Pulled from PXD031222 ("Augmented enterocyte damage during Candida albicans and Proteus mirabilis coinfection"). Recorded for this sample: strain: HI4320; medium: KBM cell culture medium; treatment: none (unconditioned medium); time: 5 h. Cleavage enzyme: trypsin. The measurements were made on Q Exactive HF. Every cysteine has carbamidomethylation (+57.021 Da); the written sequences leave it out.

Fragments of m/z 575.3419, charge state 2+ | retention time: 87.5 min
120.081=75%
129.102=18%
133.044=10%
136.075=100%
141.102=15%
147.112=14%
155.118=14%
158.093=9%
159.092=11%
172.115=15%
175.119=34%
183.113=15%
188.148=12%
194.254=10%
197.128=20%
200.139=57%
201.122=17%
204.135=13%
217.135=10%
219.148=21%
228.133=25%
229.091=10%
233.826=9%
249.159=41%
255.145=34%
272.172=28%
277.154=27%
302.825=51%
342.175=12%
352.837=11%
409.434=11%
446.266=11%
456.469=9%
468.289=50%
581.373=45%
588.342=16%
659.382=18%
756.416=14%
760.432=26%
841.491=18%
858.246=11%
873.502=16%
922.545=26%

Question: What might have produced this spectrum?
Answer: NLNNILPVPR
Est. probability: 0.99

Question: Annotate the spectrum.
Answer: 175.119 y(1); 272.172 y(2); 468.289 y(4); 581.373 y(5); 922.545 y(8); 228.133 b(2); 342.175 b(3); 158.093 y(1)-NH3; 255.145 y(2)-NH3; 200.139 a(2)

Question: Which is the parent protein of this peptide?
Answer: SMI1/KNR4 family protein (PMI1132, B4EVS5, Proteus mirabilis), residues 5 to 14.